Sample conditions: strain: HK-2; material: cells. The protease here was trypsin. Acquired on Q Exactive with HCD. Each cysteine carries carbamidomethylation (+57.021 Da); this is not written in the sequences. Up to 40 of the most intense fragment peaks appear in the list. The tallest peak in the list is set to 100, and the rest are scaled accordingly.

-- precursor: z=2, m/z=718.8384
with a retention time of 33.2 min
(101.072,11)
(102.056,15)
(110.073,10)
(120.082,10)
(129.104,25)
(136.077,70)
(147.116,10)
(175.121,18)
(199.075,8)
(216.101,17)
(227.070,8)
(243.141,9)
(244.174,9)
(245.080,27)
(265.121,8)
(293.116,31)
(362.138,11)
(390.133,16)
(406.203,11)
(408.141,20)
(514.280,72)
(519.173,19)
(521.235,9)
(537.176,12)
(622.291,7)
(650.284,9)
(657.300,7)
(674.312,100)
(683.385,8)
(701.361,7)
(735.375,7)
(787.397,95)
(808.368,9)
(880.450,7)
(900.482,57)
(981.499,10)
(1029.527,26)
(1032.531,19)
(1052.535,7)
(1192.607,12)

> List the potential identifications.
1. EDYELLCPNGAR (confident)

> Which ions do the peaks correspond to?
102.056 = a1; 136.077 = Imm-Y; 175.121 = y1; 227.070 = b2-H2O; 245.080 = b2; 265.121 = int YE-CO; 293.116 = int YE; 390.133 = b3-H2O; 406.203 = int YEL; 408.141 = b3; 514.280 = y5; 519.173 = b4-H2O; 674.312 = y6; 787.397 = y7; 900.482 = y8; 1029.527 = y9

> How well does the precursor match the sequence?
From the calculated m/z, 718.8274, an error of +15.4 ppm follows.

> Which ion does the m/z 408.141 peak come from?
It is b3 at m/z 408.141: the first 3 residues (EDY), charge 1+.

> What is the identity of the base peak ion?
At m/z 674.312 the ion is y6, which denotes the last 6 residues (CPNGAR), charge 1+.